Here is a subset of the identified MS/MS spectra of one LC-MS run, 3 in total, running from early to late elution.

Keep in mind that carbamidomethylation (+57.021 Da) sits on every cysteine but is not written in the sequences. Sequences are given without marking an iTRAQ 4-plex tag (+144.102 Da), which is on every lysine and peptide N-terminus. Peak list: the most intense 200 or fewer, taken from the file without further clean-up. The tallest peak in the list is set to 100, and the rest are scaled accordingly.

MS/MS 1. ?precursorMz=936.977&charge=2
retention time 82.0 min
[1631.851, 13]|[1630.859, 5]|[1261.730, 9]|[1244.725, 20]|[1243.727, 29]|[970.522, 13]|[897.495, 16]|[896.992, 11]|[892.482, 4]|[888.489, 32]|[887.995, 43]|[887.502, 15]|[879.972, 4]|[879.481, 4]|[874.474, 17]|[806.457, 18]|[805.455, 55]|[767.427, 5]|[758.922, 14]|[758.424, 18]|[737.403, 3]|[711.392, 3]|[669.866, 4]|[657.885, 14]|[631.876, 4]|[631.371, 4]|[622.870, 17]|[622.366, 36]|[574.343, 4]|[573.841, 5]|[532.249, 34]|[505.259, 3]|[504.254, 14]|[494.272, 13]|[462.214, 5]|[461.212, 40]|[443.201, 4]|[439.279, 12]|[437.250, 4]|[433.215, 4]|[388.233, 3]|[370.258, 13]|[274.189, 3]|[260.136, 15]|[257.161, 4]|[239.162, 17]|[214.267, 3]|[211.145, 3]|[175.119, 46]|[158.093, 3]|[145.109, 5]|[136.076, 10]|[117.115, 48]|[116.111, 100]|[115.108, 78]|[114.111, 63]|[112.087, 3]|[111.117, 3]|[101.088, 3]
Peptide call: DSNAPKS(ph)PLTGYVR, probability 0.99
Theoretical neutral mass: 1871.9386 Da | Bond coverage: 8 of 13 | Species: Mus musculus | Observed mass: 1871.939 Da
Peak annotations:
imm R-NH3: 112.087
tag reporter: 114.111
tag reporter: 115.108
tag reporter: 116.111
tag reporter: 117.115
imm Y: 136.076
tag ion: 145.109
y1-NH3: 158.093
y1: 175.119
int PL: 211.145
y2-NH3: 257.161
b1: 260.136
y2: 274.189
int PK: 370.258
a3: 433.215
y3: 437.250
b3-H2O: 443.201
b3: 461.212
b3 iso1: 462.214
y4: 494.272
a4: 504.254
a4 iso1: 505.259
b4: 532.249
y9-H3PO4++: 573.841
y9-H3PO4++ iso1: 574.343
y10-H3PO4++: 622.366
y10-H3PO4++ iso1: 622.870
y11-H3PO4++: 657.885
b11-H3PO4++: 669.866
y13-H3PO4++: 758.424
y13-H3PO4++ iso1: 758.922
y7: 805.455
y7 iso1: 806.457
y8-H3PO4: 874.474
precursor-H3PO4++: 887.995
precursor-H3PO4++ iso1: 888.489
b7-H3PO4: 970.522
y10-H3PO4: 1243.727
y10-H3PO4 iso1: 1244.725

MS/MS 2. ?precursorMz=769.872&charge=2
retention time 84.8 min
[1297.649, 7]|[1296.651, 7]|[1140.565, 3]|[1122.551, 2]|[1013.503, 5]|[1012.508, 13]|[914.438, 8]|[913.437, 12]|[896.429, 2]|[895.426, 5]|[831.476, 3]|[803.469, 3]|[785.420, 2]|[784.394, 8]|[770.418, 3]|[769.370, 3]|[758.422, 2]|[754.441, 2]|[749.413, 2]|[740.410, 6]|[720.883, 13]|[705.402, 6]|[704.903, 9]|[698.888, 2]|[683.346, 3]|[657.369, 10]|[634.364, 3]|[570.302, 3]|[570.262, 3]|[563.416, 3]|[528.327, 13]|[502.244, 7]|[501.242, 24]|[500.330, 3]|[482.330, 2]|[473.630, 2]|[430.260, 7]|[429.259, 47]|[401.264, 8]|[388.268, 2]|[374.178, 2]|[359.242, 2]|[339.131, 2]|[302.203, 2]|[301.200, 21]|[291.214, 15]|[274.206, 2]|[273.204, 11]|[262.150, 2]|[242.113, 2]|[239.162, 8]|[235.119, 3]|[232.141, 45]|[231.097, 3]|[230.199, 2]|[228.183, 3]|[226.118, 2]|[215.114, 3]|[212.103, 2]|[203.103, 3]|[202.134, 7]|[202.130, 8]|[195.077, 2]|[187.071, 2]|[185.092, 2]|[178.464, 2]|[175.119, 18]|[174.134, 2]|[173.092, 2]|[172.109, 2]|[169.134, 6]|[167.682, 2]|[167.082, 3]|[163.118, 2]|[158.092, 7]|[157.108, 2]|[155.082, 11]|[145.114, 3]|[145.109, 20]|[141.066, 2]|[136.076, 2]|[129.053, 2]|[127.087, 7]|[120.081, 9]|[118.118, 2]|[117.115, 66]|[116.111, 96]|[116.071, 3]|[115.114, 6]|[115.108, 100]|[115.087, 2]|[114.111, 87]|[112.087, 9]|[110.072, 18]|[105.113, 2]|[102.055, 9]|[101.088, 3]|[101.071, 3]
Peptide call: GVQVETIS(ph)PGDGR, probability 0.99
Theoretical neutral mass: 1537.7259 Da | Bond coverage: 9 of 12 | Species: Mus musculus | Observed mass: 1537.729 Da
Peak annotations:
imm Q: 101.071
imm E: 102.055
imm R-NH3: 112.087
tag reporter: 114.111
tag reporter: 115.108
tag reporter: 115.114
tag reporter: 116.111
tag reporter: 117.115
tag reporter iso1: 118.118
int PG-CO: 127.087
tag ion: 145.109
int PG: 155.082
y1-H2O: 157.108
y1-NH3: 158.092
a1: 174.134
y1: 175.119
b1: 202.130
int ET-CO: 203.103
y2-NH3: 215.114
int ET: 231.097
y2: 232.141
a2: 273.204
a2 iso1: 274.206
b2: 301.200
b2 iso1: 302.203
a3: 401.264
b3: 429.259
b3 iso1: 430.260
a4: 500.330
y5: 501.242
y5 iso1: 502.244
b4: 528.327
y6-H3PO4: 570.262
b5: 657.369
y7-H3PO4: 683.346
precursor-H3PO4++: 720.883
b6-H2O: 740.410
b6: 758.422
y8-H3PO4: 784.394
y9-H3PO4: 913.437
y9-H3PO4 iso1: 914.438
y10-H3PO4: 1012.508
y10-H3PO4 iso1: 1013.503
y11-H3PO4: 1140.565

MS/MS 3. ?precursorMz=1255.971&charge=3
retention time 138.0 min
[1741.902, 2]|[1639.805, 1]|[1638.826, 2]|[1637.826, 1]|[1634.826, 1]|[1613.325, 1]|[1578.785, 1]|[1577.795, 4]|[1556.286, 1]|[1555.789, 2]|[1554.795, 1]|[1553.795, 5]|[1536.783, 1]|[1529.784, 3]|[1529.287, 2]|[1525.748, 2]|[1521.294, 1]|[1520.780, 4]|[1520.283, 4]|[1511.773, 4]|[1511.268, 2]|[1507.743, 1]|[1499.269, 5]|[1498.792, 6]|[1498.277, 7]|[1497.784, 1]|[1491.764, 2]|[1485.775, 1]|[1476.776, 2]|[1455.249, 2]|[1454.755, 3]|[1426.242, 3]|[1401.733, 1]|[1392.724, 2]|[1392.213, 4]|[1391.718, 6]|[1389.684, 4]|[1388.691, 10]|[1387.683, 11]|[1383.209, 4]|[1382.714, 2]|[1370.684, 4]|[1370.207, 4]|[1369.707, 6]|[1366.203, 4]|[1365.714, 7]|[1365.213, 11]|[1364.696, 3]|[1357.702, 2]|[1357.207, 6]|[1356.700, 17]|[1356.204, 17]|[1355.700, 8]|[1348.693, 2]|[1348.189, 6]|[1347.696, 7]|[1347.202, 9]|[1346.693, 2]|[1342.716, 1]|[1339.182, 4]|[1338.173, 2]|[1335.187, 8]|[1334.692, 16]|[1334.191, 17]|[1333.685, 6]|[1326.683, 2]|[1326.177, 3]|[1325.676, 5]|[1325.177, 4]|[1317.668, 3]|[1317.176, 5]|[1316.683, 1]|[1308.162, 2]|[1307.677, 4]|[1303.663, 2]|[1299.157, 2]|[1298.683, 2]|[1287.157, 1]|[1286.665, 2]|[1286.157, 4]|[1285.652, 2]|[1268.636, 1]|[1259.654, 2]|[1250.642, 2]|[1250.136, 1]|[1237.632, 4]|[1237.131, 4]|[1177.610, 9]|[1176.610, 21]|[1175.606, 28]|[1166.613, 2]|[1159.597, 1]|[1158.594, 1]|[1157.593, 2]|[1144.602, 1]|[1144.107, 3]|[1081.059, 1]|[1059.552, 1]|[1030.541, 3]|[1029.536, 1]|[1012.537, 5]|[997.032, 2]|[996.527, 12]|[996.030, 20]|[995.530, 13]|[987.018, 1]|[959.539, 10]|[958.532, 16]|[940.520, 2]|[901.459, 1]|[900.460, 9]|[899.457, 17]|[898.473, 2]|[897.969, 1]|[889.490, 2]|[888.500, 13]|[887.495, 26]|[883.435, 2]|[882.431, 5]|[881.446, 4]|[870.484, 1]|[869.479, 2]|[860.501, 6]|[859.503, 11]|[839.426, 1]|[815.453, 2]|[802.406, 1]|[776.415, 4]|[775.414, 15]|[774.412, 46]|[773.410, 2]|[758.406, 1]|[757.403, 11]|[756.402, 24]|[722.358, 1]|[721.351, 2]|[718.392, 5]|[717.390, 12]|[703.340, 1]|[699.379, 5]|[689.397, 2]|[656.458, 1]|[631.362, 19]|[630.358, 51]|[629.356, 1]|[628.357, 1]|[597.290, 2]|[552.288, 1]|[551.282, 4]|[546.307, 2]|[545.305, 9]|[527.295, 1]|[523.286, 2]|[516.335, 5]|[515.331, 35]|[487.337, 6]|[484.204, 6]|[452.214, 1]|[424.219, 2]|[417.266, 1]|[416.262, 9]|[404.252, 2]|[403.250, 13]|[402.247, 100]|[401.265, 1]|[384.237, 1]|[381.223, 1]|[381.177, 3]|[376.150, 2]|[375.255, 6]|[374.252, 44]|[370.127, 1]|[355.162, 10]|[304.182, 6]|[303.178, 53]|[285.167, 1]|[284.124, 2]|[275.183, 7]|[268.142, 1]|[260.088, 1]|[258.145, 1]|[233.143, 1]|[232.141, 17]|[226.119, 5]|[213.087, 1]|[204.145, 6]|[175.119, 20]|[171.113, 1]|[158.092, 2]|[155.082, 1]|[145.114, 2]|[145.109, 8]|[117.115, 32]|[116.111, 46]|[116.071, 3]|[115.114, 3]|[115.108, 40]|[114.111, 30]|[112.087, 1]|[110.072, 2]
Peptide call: SAVLDSGLAPPGEAVTS(ph)PVRLHPDYIPQEELQR, probability 0.90; or SAVLDSGLAPPGEAVT(ph)SPVRLHPDYIPQEELQR, probability 0.10
The peaks do not settle the modification site.
Theoretical neutral mass: 3764.8897 Da | Bond coverage: 19 of 32 | Species: Mus musculus | Observed mass: 3764.891 Da
Peak annotations, taking the likeliest candidate:
imm H: 110.072
imm R-NH3: 112.087
tag reporter: 114.111
tag reporter: 115.108
tag reporter: 115.114
tag reporter: 116.111
tag reporter: 117.115
tag ion: 145.109
int PG: 155.082
y1-NH3: 158.092
int AV: 171.113
y1: 175.119
a1: 204.145
int PD: 213.087
int PQ: 226.119
b1: 232.141
b1 iso1: 233.143
int SGL: 258.145
int DSG: 260.088
a2: 275.183
int PGE: 284.124
b2-H2O: 285.167
b2: 303.178
b2 iso1: 304.182
int PQE: 355.162
a3: 374.252
a3 iso1: 375.255
int PDY: 376.150
int PPGE: 381.177
b3-H2O: 384.237
b3: 402.247
b3 iso1: 403.250
b3 iso2: 404.252
y3: 416.262
y3 iso1: 417.266
int PPGEA: 452.214
int PQEE: 484.204
a4: 487.337
b4: 515.331
b4 iso1: 516.335
y4-H2O: 527.295
y4: 545.305
y4 iso1: 546.307
int PPGEAV: 551.282
int PPGEAV iso1: 552.288
int PQEEL: 597.290
b5: 630.358
b5 iso1: 631.362
a6: 689.397
b6-H2O: 699.379
b6: 717.390
b6 iso1: 718.392
b7-H2O: 756.402
b7-H2O iso1: 757.403
b7-H2O iso2: 758.406
b7: 774.412
b7 iso1: 775.414
b7 iso2: 776.415
y6: 802.406
a8: 859.503
a8 iso1: 860.501
b8-H2O: 869.479
b8-H2O iso1: 870.484
y7-H2O: 881.446
y7-NH3: 882.431
y7-NH3 iso1: 883.435
b8: 887.495
b8 iso1: 888.500
y7: 899.457
y7 iso1: 900.460
y7 iso2: 901.459
b9-H2O: 940.520
b9: 958.532
b9 iso1: 959.539
y16-NH3++: 987.018
y16++: 995.530
y16++ iso1: 996.030
y16++ iso2: 996.527
y16++ iso3: 997.032
y8: 1012.537
y9-H2O: 1157.593
y9-H2O iso1: 1158.594
y9-H2O iso2: 1159.597
y9: 1175.606
y9 iso1: 1176.610
y9 iso2: 1177.610
y24-H3PO4++: 1355.700
y24-H3PO4++ iso1: 1356.204
y24-H3PO4++ iso2: 1356.700
y24-H3PO4++ iso3: 1357.207
y11: 1387.683
y11 iso1: 1388.691
y11 iso2: 1389.684
b14-H2O: 1391.718
b14-H2O iso1: 1392.724
b28-H3PO4++: 1497.784
y13: 1637.826
y13 iso1: 1638.826

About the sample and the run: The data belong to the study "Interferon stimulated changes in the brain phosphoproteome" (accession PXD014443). The sample originates from Mus musculus. The sample: material: primary astrocytes; extract: singly phosphorylated peptides; fraction: 2. Digest: trypsin. Note that the instrument was Q Exactive.